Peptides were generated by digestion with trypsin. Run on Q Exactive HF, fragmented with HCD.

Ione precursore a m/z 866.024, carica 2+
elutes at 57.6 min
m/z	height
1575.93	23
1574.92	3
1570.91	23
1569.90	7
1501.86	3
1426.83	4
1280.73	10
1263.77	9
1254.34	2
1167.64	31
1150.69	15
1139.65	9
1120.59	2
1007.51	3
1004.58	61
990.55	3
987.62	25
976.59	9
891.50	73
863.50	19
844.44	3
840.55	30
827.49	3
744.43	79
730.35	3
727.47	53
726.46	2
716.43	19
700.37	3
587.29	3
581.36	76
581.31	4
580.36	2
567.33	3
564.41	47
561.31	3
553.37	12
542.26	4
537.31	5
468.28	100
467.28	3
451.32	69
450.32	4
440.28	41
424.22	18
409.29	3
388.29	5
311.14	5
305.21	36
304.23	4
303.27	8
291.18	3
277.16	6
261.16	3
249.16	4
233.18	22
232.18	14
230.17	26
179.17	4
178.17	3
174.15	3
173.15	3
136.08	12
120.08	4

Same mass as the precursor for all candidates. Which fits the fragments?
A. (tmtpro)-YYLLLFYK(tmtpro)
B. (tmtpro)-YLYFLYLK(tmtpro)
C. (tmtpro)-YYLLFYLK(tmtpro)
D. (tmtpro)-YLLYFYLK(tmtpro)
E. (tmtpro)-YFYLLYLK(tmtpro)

Answer: B

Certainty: 99%
Identified fragments:
451.32 → y(1)
564.41 → y(2)
727.47 → y(3)
840.55 → y(4)
987.62 → y(5)
1150.69 → y(6)
1263.77 → y(7)
468.28 → b(1)
581.36 → b(2)
744.43 → b(3)
891.50 → b(4)
1004.58 → b(5)
1167.64 → b(6)
1280.73 → b(7)
567.33 → y(6)-NH3++
440.28 → a(1)
553.37 → a(2)
716.43 → a(3)
863.50 → a(4)
976.59 → a(5)
1139.65 → a(6)
249.16 → internal-LY-CO
261.16 → internal-FL
277.16 → internal-LY
311.14 → internal-YF
424.22 → internal-LYF
537.31 → internal-LYFL
587.29 → internal-YFLY
120.08 → imm F
136.08 → imm Y
305.21 → whole tag